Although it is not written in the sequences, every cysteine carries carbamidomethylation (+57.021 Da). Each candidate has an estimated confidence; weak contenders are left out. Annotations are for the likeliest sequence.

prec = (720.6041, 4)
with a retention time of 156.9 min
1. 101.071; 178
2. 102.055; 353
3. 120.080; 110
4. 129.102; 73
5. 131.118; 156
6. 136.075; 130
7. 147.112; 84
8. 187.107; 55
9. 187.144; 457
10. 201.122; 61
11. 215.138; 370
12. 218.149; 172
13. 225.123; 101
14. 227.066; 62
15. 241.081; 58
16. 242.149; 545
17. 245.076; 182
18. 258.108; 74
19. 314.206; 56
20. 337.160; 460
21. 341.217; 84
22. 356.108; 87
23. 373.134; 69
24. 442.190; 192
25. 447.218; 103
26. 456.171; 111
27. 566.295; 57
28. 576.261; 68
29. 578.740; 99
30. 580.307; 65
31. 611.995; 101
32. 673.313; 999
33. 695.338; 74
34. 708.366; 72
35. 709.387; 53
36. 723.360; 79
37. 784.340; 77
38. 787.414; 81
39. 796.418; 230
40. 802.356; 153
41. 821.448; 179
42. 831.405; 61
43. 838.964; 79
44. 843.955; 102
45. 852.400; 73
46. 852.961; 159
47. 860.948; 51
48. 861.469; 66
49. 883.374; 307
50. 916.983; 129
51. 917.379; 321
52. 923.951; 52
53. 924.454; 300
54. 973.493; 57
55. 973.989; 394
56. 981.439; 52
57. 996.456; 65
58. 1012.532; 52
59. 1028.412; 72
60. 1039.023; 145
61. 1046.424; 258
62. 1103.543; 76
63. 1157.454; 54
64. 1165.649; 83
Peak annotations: 101.071 is Q immonium, 102.055 is E immonium, 129.102 is y1-18, 147.112 is y1, 201.122 is y2-17, 218.149 is y2, 225.123 is b2-17, 227.066 is internal ED-18, 242.149 is b2, 245.076 is internal ED, 258.108 is internal QE, 337.160 is y6^2, 341.217 is b3, 373.134 is internal QED, 447.218 is y4, 456.171 is internal PEND, 576.261 is y5, 578.740 is y10-18^2, 673.313 is y6, 708.366 is b6, 709.387 is b12^2, 784.340 is y7-18, 787.414 is b14-18^2, 796.418 is b14^2, 802.356 is y7, 821.448 is b7, 843.955 is b15-18^2, 852.961 is b15^2, 916.983 is b16^2, 917.379 is y8, 1028.412 is y9-18, 1039.023 is b18^2, 1046.424 is y9, 1103.543 is b19^2, 1157.454 is y10-17
Sequence: LQVTEHLPEKIESSLQEDEPENDAK picked at isotope +1 - 0.90
Mods: none
Matched intensity: 62%
Bond coverage: 15 of 24
Protein: Complex I assembly factor TIMMDC1, mitochondrial (TIMMDC1, Q9NPL8)
Position in protein: 240-264
Taxon: Homo sapiens
Measured neutral mass: 2878.387 Da (M+1 peak)

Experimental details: Taxonomy: Homo sapiens. Sample details: material: cells; strain: 143B.TK- and its rho0 derivative (mixed); method: SILAC labelling, Q Exactive; silac mix: rho0 cells versus parental 143B.TK- cells; fraction: pH 3. Proteolysis was carried out with trypsin. Tandem mass spectra were obtained by HCD.